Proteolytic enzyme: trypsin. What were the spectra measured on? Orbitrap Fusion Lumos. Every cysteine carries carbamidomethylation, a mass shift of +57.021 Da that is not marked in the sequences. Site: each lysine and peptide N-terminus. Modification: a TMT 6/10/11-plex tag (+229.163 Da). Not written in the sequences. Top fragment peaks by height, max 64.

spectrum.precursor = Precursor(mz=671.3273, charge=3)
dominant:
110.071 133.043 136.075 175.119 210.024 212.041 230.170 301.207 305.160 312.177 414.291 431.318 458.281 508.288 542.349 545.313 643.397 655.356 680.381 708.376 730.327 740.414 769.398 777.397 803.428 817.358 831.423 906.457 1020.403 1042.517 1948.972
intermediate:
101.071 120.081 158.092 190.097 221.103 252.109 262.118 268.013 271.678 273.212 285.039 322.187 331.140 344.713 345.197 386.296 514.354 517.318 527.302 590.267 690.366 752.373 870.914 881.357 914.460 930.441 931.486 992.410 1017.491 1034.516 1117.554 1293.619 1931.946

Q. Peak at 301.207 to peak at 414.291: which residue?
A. A residue mass of 113.084, that of leucine or isoleucine (L/I), matches the observed gap of 113.084.

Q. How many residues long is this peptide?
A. Number of residues: 14.

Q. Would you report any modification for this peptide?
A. Yes, modified as follows: oxidation on M6.

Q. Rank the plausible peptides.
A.
1) ALQECM(ox)QHNFSVFR, high

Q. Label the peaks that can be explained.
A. 769.40 [y(6)], 542.35 [b(3)], 175.12 [y(1)], 414.29 [b(2)], 906.46 [y(7)], 110.07 [imm H], 655.36 [y(5)], 230.17 [tag ion], 301.21 [b(1)], 831.42 [b(5)], 508.29 [y(4)], 305.16 [y(2)-NH3], 803.43 [a(5)], 133.04 [imm C(cam)], 1042.52 [b(7)-CH4SO], 914.46 [b(6)-CH4SO], 1017.49 [y(8)-NH3], 252.11 [int(HN)], 273.21 [a(1)], 752.37 [y(6)-NH3], 120.08 [imm F], 158.09 [y(1)-NH3], 1034.52 [y(8)], 322.19 [y(2)], 262.12 [int(NF)], 1293.62 [b(9)-CH4SO], 101.07 [imm Q], 386.30 [a(2)], 514.35 [a(3)], 1117.55 [y(9)-CH4SO]

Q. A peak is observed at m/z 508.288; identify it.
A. At m/z 508.288: y(4), corresponding to the last 4 residues (SVFR), charge 1+.

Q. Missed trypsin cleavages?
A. The peptide contains none.

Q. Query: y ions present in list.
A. y1, y2, y4, y5, y6, y7 and y8.